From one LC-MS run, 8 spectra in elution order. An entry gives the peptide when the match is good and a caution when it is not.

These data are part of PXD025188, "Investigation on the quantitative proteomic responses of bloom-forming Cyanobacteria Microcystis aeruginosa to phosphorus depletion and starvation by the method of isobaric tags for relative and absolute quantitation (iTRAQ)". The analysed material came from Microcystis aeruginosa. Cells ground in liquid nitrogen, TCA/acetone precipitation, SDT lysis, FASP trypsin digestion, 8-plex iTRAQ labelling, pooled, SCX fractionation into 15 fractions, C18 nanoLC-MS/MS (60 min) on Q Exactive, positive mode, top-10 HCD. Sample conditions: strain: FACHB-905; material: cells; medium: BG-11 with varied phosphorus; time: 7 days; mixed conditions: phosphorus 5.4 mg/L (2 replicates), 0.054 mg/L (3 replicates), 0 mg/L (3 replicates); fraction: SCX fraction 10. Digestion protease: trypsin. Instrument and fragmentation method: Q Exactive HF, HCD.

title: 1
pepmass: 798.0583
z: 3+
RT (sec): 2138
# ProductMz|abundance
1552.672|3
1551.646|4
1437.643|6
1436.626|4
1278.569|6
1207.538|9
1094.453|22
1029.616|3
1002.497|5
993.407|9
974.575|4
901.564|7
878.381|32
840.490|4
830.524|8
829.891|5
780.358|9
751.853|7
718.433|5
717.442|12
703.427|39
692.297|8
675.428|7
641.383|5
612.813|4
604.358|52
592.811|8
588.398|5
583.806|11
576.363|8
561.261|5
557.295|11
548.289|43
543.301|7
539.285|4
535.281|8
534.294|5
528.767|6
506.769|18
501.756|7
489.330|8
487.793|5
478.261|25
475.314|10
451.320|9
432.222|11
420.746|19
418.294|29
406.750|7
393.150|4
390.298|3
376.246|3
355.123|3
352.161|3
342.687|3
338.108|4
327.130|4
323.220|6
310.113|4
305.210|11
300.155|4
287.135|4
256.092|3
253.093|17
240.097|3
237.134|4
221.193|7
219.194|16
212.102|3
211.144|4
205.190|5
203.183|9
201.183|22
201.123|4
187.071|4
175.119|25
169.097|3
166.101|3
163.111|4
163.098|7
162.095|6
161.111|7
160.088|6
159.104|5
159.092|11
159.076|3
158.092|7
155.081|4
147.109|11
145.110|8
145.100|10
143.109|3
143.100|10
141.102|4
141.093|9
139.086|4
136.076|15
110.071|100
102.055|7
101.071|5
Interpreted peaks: 175.119 y(1); 432.222 y(3); 561.261 y(4); 692.297 y(5); 878.381 y(6); 993.407 y(7); 1094.453 y(8); 1207.538 y(9); 1278.569 y(10); 1436.626 y(12); 418.294 b(1); 475.314 b(2); 604.358 b(3); 703.427 b(4); 840.490 b(5); 420.746 b(5)++; 478.261 b(6)++; 506.769 b(7)++; 557.295 b(8)++; 592.811 b(9)++; 158.092 y(1)-NH3; 287.135 y(2)-NH3; 548.289 b(8)-H2O++; 583.806 b(9)-H2O++; 390.298 a(1); 576.363 a(3); 675.428 a(4); 159.076 internal GT; 187.071 internal GE; 237.134 internal VH; 253.093 internal HD; 310.113 internal HDG; 352.161 internal VHD; 101.071 imm(Q); 102.055 imm(E); 110.071 imm(H); 159.092 imm(W); 305.210 intact tag
Top candidate: [iTRAQ8plex]-LGEVHDGTAITDWMEQER selected as M+1, probability 99%
Chemical formula: C95[13C]7H159N28[15N]O35S; Intensity explained: 61%; Cleavages seen: 16 of 17; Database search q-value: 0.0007; Taxon: Microcystis aeruginosa

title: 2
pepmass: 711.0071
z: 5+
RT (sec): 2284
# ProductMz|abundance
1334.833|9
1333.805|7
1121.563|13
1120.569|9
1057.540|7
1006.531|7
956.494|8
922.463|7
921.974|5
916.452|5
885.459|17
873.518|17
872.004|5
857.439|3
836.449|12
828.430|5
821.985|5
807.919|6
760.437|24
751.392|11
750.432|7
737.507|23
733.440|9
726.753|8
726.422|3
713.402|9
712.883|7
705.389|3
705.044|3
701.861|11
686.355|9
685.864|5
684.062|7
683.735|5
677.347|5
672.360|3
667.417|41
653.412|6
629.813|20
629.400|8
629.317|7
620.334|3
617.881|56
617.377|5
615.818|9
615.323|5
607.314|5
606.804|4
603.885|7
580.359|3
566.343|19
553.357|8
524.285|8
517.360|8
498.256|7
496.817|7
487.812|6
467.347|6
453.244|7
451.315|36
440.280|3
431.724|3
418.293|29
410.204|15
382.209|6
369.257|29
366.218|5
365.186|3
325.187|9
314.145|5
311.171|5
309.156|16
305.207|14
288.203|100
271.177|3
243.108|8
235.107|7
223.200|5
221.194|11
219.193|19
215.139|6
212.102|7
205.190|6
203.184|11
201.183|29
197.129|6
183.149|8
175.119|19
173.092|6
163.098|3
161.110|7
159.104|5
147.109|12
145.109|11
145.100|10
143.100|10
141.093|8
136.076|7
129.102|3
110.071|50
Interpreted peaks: 451.315 y(1); 566.343 y(2); 713.402 y(3); 828.430 y(4); 885.459 y(5); 956.494 y(6); 1057.540 y(7); 737.507 b(1); 369.257 b(1)++; 496.817 b(4)++; 553.357 b(5)++; 617.881 b(6)++; 1333.805 b(7); 667.417 b(7)++; 872.004 b(11)++; 487.812 b(4)-H2O++; 309.156 internal PPN; 314.145 internal NQA; 325.187 internal PLN; 410.204 internal PPNT; 453.244 internal PLNQ; 498.256 internal PGTIE; 620.334 internal PPNTPL
Top candidate: [iTRAQ8plex]-K[iTRAQ8plex]PGTIEVPPNTPLNQAILTAGDFDK[iTRAQ8plex] selected as M+2, probability 80%; [iTRAQ8plex]-K[iTRAQ8plex]PGTIEVPPNTPLN[Deamidated]QAILTAGDFDK[iTRAQ8plex] selected as M+1, probability 10%; [iTRAQ8plex]-K[iTRAQ8plex]PGTIEVPPN[Deamidated]TPLNQAILTAGDFDK[iTRAQ8plex] selected as M+1, probability 5%
Taxon: Microcystis aeruginosa

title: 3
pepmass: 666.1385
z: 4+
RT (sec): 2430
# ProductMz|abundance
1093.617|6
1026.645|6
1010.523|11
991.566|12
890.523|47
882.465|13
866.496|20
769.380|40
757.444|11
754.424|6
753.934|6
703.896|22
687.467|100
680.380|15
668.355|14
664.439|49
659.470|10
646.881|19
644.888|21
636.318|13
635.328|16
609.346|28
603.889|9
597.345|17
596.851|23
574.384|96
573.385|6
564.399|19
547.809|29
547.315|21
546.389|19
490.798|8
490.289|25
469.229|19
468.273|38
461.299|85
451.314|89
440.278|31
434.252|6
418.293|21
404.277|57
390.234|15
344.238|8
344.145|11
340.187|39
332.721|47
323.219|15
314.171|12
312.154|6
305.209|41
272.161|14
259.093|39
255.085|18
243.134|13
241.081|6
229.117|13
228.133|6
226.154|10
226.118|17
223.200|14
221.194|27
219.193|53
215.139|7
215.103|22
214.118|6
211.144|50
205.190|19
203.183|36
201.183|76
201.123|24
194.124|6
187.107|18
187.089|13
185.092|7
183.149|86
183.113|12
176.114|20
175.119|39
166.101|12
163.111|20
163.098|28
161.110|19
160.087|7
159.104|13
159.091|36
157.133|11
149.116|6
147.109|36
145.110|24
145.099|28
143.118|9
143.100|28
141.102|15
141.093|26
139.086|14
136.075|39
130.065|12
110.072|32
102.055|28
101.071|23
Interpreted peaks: 175.119 y(1); 664.439 y(3); 332.721 y(3)++; 390.234 y(4)++; 866.496 y(5); 490.289 y(6)++; 1093.617 y(7); 547.315 y(7)++; 596.851 y(8)++; 703.896 y(10)++; 882.465 y(13)++; 404.277 b(1); 461.299 b(2); 574.384 b(3); 687.467 b(4); 1026.645 b(7); 546.389 a(3); 659.470 a(4); 314.171 internal VDV; 340.187 internal PLE; 344.145 internal EVD; 469.229 internal PLEE; 102.055 imm(E); 305.209 intact tag
Top candidate: [iTRAQ8plex]-VGILPLEEVDVVNLSN[Deamidated]GK[iTRAQ8plex]R selected as M+1, probability 90%
Chemical formula: C104[13C]14H202N30[15N]2O36; Intensity explained: 33%; Cleavages seen: 14 of 18; Taxon: Microcystis aeruginosa

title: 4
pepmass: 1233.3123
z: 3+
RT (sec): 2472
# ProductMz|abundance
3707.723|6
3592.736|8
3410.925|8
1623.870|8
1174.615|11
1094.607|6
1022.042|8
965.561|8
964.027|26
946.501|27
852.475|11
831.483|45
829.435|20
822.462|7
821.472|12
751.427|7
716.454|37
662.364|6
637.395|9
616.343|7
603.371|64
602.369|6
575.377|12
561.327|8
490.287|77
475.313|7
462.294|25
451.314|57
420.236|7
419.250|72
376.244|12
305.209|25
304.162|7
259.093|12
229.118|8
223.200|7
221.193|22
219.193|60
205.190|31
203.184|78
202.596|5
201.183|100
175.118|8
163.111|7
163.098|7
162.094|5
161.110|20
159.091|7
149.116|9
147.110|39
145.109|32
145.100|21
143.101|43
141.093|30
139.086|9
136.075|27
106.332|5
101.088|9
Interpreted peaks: 451.314 y(1); 637.395 y(2); 751.427 y(3); 852.475 y(4); 965.561 y(5); 1094.607 y(6); 821.472 y(8)++; 964.027 y(11)++; 419.250 b(1); 490.287 b(2); 603.371 b(3); 716.454 b(4); 831.483 b(5); 946.501 b(6); 1174.615 b(8); 462.294 a(2); 575.377 a(3); 229.118 internal ID; 136.075 imm(Y); 159.091 imm(W); 305.209 intact tag
Top candidate: [iTRAQ8plex]-NAIIDN[Deamidated]LDYAFTN[Deamidated]GIDK[iTRAQ8plex]DEITNWK[iTRAQ8plex], probability 95%
Chemical formula: C145[13C]21H257N38[15N]3O53; Intensity explained: 46%; Cleavages seen: 15 of 23; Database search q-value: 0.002; Taxon: Microcystis aeruginosa

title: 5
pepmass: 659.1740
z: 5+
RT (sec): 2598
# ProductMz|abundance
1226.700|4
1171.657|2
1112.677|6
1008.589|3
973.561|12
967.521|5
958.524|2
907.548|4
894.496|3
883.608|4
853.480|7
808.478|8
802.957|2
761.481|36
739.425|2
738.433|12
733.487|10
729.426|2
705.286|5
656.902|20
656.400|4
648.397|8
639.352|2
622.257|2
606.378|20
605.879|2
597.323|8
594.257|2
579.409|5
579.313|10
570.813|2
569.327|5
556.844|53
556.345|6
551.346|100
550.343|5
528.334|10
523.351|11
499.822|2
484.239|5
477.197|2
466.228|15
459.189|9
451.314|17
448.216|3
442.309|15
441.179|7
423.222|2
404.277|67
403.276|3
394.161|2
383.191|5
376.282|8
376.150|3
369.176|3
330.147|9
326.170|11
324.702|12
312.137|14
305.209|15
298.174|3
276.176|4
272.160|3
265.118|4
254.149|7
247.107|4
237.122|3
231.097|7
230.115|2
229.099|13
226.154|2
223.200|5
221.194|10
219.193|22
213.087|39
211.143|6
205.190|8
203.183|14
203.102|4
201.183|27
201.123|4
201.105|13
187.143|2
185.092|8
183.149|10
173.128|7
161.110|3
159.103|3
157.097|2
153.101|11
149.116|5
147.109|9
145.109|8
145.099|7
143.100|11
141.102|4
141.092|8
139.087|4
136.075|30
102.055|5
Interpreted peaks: 451.314 y(1); 883.608 y(2); 442.309 y(2)++; 499.822 y(3)++; 528.334 y(4)++; 1112.677 y(5); 556.844 y(5)++; 606.378 y(6)++; 656.902 y(7)++; 738.433 y(8)++; 802.957 y(9)++; 853.480 y(10)++; 967.521 y(12)++; 404.277 b(1); 551.346 b(2); 648.397 b(3); 761.481 b(4); 973.561 b(6); 729.426 y(8)-H2O++; 958.524 y(12)-H2O++; 1226.700 b(9)-H2O; 376.282 a(1); 523.351 a(2); 733.487 a(4); 157.097 internal VG; 173.128 internal TV-CO; 183.149 internal PL-CO; 185.092 internal PD-CO; 201.105 internal PM-CO; 201.123 internal TV; 203.102 internal TE-CO; 211.143 internal PL; 213.087 internal PD; 229.099 internal PM; 231.097 internal TE; 237.122 internal YT-CO; 247.107 internal YT-H2O; 254.149 internal LGT-H2O; 265.118 internal YT; 272.160 internal LGT; 312.137 internal PMT-H2O; 326.170 internal LPD; 330.147 internal PMT; 376.150 internal TEY-H2O; 383.191 internal PDLG; 394.161 internal TEY; 423.222 internal PLPD; 459.189 internal PMTE; 484.239 internal PDLGT; 597.323 internal PDLGTL; 102.055 imm(E); 136.075 imm(Y); 305.209 intact tag
Top candidate: [iTRAQ8plex]-VFPLPDLGTLPMTEYTVGGDK[iTRAQ8plex]K[iTRAQ8plex] selected as M+1, probability 99%
Chemical formula: C130[13C]21H244N33[15N]3O42S; Intensity explained: 70%; Cleavages seen: 16 of 21; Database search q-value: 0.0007; Taxon: Microcystis aeruginosa

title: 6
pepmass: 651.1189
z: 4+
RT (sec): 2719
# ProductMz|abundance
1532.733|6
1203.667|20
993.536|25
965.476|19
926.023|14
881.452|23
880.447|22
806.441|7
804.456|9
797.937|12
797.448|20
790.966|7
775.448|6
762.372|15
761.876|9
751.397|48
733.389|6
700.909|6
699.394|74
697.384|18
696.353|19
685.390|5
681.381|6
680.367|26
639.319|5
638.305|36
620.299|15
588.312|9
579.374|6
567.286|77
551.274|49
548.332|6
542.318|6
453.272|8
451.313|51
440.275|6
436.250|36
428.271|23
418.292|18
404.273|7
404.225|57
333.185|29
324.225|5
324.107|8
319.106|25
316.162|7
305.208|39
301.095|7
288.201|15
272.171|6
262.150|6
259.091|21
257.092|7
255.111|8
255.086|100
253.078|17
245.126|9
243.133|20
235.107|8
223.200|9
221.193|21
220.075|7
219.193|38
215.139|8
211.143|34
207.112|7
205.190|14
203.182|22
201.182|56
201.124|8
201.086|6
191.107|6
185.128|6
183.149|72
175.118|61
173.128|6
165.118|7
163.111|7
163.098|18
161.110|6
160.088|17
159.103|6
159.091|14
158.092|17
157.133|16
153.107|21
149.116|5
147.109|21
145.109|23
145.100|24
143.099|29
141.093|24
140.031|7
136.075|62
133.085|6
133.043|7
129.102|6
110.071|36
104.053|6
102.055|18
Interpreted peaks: 175.118 y(1); 262.150 y(2); 333.185 y(3); 404.225 y(4); 567.286 y(5); 680.367 y(6); 880.447 y(8); 993.536 y(9); 1203.667 y(11); 436.250 b(1); 551.274 b(2); 638.305 b(3); 751.397 b(4); 965.476 b(6); 699.394 b(7)++; 804.456 b(9)++; 158.092 y(1)-NH3; 245.126 y(2)-NH3; 316.162 y(3)-NH3; 620.299 b(3)-H2O; 733.389 b(4)-H2O; 324.225 internal PII; 102.055 imm(E); 104.053 imm(M); 136.075 imm(Y); 305.208 intact tag; 881.452 y(8) isotope
Top candidate: [iTRAQ8plex]-MN[Deamidated]SIVDK[iTRAQ8plex]PIIEALYAASR selected as M+1, probability 90%
Chemical formula: C102[13C]14H194N28[15N]2O34S; Intensity explained: 41%; Cleavages seen: 14 of 17; Taxon: Microcystis aeruginosa

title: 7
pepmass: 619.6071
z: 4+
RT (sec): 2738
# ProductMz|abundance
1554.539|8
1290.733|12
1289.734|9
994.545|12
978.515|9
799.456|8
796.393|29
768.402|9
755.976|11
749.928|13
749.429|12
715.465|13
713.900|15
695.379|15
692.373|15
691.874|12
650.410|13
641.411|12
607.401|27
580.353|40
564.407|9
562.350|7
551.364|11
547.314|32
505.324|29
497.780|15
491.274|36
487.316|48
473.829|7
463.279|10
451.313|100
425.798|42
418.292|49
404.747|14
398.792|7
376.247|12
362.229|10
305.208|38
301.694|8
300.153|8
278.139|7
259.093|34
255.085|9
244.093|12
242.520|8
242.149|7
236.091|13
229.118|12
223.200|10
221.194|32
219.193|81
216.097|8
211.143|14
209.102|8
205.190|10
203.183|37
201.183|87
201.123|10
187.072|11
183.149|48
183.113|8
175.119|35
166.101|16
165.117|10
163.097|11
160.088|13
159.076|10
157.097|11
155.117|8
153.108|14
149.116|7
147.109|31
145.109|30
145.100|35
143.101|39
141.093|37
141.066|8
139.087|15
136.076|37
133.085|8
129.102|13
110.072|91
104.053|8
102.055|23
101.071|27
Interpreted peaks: 451.313 y(1); 580.353 y(2); 695.379 y(3); 404.747 y(4)++; 418.292 b(1); 505.324 b(2); 715.465 b(4); 1289.734 b(9); 713.900 b(10)++; 749.429 b(11)++; 562.350 y(2)-H2O; 487.316 b(2)-H2O; 242.149 internal AVA; 300.153 internal AID; 101.071 imm(Q); 102.055 imm(E); 110.072 imm(H); 305.208 intact tag; 749.928 b(11)++ isotope; 1290.733 b(9) isotope
Top candidate: [iTRAQ8plex]-LSPIIQN[Deamidated]AFHAVAIDEK[iTRAQ8plex], probability 65%; [iTRAQ8plex]-LSPIIQ[Deamidated]NAFHAVAIDEK[iTRAQ8plex], probability 35%
Taxon: Microcystis aeruginosa

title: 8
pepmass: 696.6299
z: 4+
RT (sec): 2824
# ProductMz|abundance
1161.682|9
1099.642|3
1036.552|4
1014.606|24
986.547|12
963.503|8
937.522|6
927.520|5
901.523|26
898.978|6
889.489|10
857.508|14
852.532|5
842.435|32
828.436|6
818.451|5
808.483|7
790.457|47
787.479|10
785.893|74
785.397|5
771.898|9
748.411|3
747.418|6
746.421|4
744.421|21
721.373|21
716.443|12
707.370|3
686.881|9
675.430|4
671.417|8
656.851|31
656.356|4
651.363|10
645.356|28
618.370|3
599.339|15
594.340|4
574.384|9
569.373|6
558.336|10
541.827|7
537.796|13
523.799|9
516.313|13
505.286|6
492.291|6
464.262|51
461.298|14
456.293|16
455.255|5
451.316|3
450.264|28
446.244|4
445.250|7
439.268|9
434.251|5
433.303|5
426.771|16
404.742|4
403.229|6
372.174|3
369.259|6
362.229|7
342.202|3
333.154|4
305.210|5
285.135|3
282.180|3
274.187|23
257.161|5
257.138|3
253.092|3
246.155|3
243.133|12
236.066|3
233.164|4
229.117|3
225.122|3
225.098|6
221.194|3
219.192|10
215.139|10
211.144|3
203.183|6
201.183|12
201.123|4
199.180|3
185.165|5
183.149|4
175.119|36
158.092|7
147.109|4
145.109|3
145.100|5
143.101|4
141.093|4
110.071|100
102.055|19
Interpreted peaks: 175.119 y(1); 274.187 y(2); 403.229 y(3); 516.313 y(4); 645.356 y(5); 744.421 y(6); 857.508 y(7); 986.547 y(8); 1099.642 y(9); 369.259 b(1)++; 852.532 b(2); 426.771 b(2)++; 492.291 b(3)++; 541.827 b(4)++; 599.339 b(5)++; 656.851 b(6)++; 721.373 b(7)++; 785.893 b(8)++; 842.435 b(9)++; 898.978 b(10)++; 963.503 b(11)++; 158.092 y(1)-NH3; 257.161 y(2)-NH3; 342.202 internal ELV; 372.174 internal EEL; 102.055 imm(E); 305.210 intact tag
Top candidate: [iTRAQ8plex]-K[iTRAQ8plex]DMVDDEELLELVELEVR selected as M+1, probability 99%
Chemical formula: C107[13C]14H204N28[15N]2O41S; Intensity explained: 38%; Cleavages seen: 17 of 17; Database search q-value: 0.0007; Taxon: Microcystis aeruginosa